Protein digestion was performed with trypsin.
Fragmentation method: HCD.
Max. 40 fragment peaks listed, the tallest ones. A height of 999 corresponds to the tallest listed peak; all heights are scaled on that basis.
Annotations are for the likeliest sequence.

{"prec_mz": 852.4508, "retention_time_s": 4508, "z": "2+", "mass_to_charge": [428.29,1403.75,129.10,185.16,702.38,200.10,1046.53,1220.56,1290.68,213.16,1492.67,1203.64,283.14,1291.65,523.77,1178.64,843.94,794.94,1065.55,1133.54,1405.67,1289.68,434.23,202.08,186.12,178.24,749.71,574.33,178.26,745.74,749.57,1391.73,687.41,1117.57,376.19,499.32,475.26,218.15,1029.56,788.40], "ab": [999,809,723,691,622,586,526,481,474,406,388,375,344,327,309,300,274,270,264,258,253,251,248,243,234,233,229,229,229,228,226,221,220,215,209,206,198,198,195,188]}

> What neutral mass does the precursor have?
The expression (m/z − 1.00728) × 2 evaluates to 1702.887 Da.

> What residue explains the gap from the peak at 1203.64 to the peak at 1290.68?
For a gap of 87.04, the match is serine (S), with residue mass 87.03.

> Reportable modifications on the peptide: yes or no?
The answer is yes: deamidation on N10.

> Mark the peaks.
* 200.10 = b2
* 1290.68 = y13
* 1203.64 = y12
* 843.94 = p-NH3++
* 202.08 = int(SGG)
* 574.33 = y5
* 1391.73 = y14
* 687.41 = y6
* 376.19 = y3
* 475.26 = y4
* 1029.56 = y10

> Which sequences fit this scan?
- AQLTSSSGGN[Deamidated]IIVVSNR, highly likely, 90%

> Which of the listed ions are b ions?
b2.

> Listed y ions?
y3, y4, y5, y6, y10, y12, y13 and y14.

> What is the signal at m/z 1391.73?
m/z 1391.73: y14, the last 14 residues (TSSSGGNIIVVSNR), charge 1+.